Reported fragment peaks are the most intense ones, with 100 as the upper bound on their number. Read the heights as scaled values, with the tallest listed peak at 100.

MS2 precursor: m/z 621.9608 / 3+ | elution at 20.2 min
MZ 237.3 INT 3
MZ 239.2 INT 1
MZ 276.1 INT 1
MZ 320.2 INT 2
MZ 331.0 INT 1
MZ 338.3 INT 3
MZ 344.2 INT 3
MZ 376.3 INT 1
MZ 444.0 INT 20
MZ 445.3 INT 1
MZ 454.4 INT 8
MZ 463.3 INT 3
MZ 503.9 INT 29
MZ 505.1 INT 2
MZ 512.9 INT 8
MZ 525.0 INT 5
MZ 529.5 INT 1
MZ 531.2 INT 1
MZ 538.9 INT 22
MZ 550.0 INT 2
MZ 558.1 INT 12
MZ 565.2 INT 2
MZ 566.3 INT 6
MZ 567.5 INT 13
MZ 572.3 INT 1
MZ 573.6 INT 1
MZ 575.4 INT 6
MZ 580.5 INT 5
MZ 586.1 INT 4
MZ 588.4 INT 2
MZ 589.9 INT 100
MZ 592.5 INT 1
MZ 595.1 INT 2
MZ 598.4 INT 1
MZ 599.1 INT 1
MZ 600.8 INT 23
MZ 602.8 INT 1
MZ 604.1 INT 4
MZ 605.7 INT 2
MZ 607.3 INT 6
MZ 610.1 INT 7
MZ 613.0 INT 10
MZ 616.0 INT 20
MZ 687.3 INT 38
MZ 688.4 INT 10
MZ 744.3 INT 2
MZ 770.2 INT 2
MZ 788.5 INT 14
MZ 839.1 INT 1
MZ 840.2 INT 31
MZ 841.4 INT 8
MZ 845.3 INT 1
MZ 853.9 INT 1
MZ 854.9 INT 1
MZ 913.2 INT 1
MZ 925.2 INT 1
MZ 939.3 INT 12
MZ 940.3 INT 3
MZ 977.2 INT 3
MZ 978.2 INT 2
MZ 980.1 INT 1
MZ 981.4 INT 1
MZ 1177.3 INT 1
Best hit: (+229.16)-TAYC(+57.02)DVHTPPGC(+57.02)TR (0.99)
Modified residues: a TMT 6/10/11-plex tag on the N-terminus, carbamidomethylation on C4 and carbamidomethylation on C12
Calculated mass: 1862.8606 Da
Precursor mass error: -0.0 ppm
Share of listed intensity explained: 40%
Bond coverage: 4 of 13
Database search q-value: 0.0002
Source protein: Bromodomain-containing protein 1 (BRD1, O95696)
Location: 382-395
Organism: Homo sapiens
Neutral mass: 1862.861 Da
Stretches of unproven order: T1-D5, P9-R14
What each peak is:
ion	m/z
y(6)	687.3
b(5)	840.2
y(9)-H2O++	503.9
b(7)++	538.9
parent-H2O+++	616.0
b(6)	939.3
y(6) M+1	688.4
y(8)-H2O++ or y(8)-NH3++	454.4
y(9)++	512.9
b(5) M+1	841.4
y(6)++	344.2
b(6) M+1	940.3
y(8)++	463.3

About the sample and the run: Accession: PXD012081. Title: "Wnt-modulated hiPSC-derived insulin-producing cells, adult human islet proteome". Sampled organism(s): Homo sapiens. Sample conditions: run type: fraction series; material: hiPSC-derived pancreatic endocrine cells and adult pancreatic islets (mixed in TMT pool); extract: basic pH reversed-phase peptide fraction. Proteins were proteolysed with trypsin. Fragment spectra were generated by CID and measured on Orbitrap Fusion. MS2 resolution: low (0.5 m/z tolerance).